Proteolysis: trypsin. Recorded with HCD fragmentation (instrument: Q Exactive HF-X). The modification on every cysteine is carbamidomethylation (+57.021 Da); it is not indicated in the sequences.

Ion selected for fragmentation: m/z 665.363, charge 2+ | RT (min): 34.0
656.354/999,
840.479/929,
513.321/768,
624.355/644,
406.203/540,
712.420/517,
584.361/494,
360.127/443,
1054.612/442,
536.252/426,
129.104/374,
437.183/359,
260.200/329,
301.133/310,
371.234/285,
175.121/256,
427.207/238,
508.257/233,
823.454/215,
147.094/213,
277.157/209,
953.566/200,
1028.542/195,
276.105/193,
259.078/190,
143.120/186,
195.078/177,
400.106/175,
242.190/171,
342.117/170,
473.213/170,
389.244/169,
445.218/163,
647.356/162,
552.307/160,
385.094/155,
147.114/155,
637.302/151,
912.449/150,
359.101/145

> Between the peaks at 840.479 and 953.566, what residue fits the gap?
Difference 113.087, in line with leucine or isoleucine (L/I) (residue mass 113.084).

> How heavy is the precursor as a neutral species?
The value is 1328.711 Da, the product of (m/z − 1.00728) and 2.

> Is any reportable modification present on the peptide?
Yes, it has oxidation on M2.

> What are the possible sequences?
1) QM[Oxidation]TIQQAPQIR 99%

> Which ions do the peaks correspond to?
- prec-H2O²⁺, 656.354
- y7, 840.479
- y4, 513.321
- y6, 712.420
- y5, 584.361
- b3-NH3, 360.127
- y9, 1054.612
- y1, 175.121
- y7-NH3, 823.454
- y8, 953.566
- b2, 276.105
- b2-NH3, 259.078
- b4-NH3, 473.213